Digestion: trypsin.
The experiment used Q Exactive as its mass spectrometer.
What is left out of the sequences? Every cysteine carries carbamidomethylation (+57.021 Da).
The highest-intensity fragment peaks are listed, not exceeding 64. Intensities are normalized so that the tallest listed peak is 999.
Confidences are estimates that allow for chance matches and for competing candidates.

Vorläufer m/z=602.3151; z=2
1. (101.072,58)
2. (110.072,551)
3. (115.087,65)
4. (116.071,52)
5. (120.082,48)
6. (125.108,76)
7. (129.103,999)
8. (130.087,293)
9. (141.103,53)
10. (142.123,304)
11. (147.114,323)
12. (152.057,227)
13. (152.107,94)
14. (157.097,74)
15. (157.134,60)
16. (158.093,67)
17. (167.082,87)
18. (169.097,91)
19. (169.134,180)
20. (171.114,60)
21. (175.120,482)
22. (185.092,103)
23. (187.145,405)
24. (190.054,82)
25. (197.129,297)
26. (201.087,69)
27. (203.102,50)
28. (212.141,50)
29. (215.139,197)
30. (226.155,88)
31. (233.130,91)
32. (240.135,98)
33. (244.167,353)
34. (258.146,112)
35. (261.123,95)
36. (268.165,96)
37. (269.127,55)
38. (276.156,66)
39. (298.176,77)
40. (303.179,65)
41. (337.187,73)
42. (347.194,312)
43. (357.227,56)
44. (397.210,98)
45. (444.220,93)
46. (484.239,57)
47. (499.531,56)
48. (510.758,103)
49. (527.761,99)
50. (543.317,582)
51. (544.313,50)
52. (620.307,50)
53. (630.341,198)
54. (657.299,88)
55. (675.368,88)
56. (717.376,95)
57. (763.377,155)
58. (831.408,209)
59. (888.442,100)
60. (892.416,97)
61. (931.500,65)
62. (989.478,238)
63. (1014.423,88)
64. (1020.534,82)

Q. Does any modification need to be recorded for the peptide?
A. Modifications to report: none.

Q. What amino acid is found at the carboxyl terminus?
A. K, lysine.

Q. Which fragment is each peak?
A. 147.114 y1, 276.156 y2, 347.194 y3, 543.317 y5, 630.341 y6, 717.376 y7, 831.408 y8, 888.442 y9, 989.478 y10, 215.139 b2, 129.103 y1-H2O, 130.087 y1-NH3, 258.146 y2-H2O, 197.129 b2-H2O, 298.176 b3-H2O, 187.145 a2, 268.165 PVA internal, 397.210 PVAE internal

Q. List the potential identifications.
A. {"LTTGNSSPVAEK": "99%"}

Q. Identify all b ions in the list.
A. b2.

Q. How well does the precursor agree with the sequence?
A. Theory gives m/z 602.3144; the error is then +1.1 ppm.